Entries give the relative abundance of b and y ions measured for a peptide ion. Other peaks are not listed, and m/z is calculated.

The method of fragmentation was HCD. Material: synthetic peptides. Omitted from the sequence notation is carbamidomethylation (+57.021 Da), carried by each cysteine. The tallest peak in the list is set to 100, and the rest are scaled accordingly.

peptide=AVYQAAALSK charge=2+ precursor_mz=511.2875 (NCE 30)
147.113  31% <y1>,
171.113  49% <b2>,
234.145  13% <y2>,
334.176  6% <b3>,
344.703  3% <y7++>,
347.229  10% <y3>,
418.266  11% <y4>,
426.235  36% <y8++>,
462.235  4% <b4>,
489.303  21% <y5>,
560.340  100% <y6>,
604.309  5% <b6>,
675.346  33% <b7>,
688.399  50% <y7>,
851.462  98% <y8>

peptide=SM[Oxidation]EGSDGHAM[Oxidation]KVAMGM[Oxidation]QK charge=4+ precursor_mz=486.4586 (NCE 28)
147.113  11% <y1>,
235.075  58% <b2>,
275.171  4% <y2>,
305.638  3% <y5++>,
341.157  3% <y6++>,
364.117  11% <b3>,
421.872  3% <y11+++>,
422.207  6% <y3>,
440.879  59% <y12+++>,
479.221  50% <y13+++>,
479.228  50% <y4>,
508.232  10% <y14+++>,
527.239  65% <y15+++>,
528.256  4% <y9++>,
563.774  25% <y10++>,
570.253  52% <y16+++>,
610.269  57% <y5>,
619.265  16% <y17+++>,
632.304  11% <y11++>,
660.815  34% <y12++>,
681.306  100% <y6>,
718.328  5% <y13++>,
761.844  11% <y14++>,
780.374  15% <y7>,
790.355  19% <y15++>

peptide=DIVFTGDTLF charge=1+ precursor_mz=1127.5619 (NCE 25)
166.086  3% <y1>,
229.118  29% <b2>,
279.170  5% <y2>,
328.187  100% <b3>,
475.255  51% <b4>,
552.266  3% <y5>,
576.303  59% <b5>,
633.324  15% <b6>,
653.314  37% <y6>,
748.351  18% <b7>,
800.383  41% <y7>,
849.399  94% <b8>,
899.451  13% <y8>,
962.483  25% <b9>

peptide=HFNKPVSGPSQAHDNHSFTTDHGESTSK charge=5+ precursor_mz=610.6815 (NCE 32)
147.113  40% <y1>,
234.145  22% <y2>,
285.135  76% <b2>,
312.666  63% <b5++>,
335.193  6% <y3>,
362.200  61% <b6++>,
373.177  55% <y7++>,
399.178  15% <b3>,
405.716  9% <b7++>,
422.225  25% <y4>,
430.691  12% <y8++>,
434.227  16% <b8++>,
478.548  6% <y13+++>,
501.576  16% <b14+++>,
516.562  12% <y14+++>,
526.270  7% <b10++>,
527.273  56% <b4>,
531.739  13% <y10++>,
539.590  8% <b15+++>,
551.267  8% <y5>,
554.905  9% <y15+++>,
585.277  20% <b16+++>,
590.299  10% <b11++>,
600.591  9% <y16+++>,
605.273  18% <y11++>,
608.289  100% <y6>,
614.287  27% <b17+++>,
624.270  6% <y17+++>,
648.789  27% <y12++>,
695.967  8% <y19+++>,
717.318  24% <y13++>,
723.394  8% <b6>,
728.318  55% <y20+++>,
730.675  5% <b20+++>,
745.348  46% <y7>,
747.325  42% <y21+++>,
751.860  12% <b14++>,
769.018  24% <b21+++>,
774.340  11% <y14++>,
776.336  94% <y22+++>,
808.882  7% <b15++>,
809.358  25% <y23+++>,
831.853  22% <y15++>,
841.709  21% <y24+++>,
860.374  20% <y8>,
867.447  8% <b8>,
900.383  26% <y16++>,
935.901  20% <y17++>,
961.422  18% <y9>,
1062.470  25% <y10>,
1120.484  5% <y21++>,
1164.000  14% <y22++>,
1209.538  7% <y11>,
1296.570  8% <y12>

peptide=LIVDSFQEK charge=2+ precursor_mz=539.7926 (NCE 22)
147.113  1% <y1>,
227.175  43% <b2>,
276.155  1% <y2>,
326.244  5% <b3>,
404.214  1% <y3>,
426.709  6% <y7++>,
441.271  2% <b4>,
483.251  2% <y8++>,
528.303  1% <b5>,
551.282  2% <y4>,
638.314  6% <y5>,
753.341  23% <y6>,
852.410  100% <y7>,
932.472  1% <b8>,
965.494  5% <y8>

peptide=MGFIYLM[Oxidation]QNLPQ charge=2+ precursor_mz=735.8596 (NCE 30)
147.076  13% <y1>,
189.069  2% <b2>,
244.129  100% <y2>,
336.138  10% <b3>,
357.213  3% <y3>,
449.222  3% <b4>,
612.285  3% <b5>,
725.369  3% <b6>,
746.350  1% <y6>,
872.404  1% <b7>,
1000.463  1% <b8>,
1114.506  4% <b9>,
1227.590  4% <b10>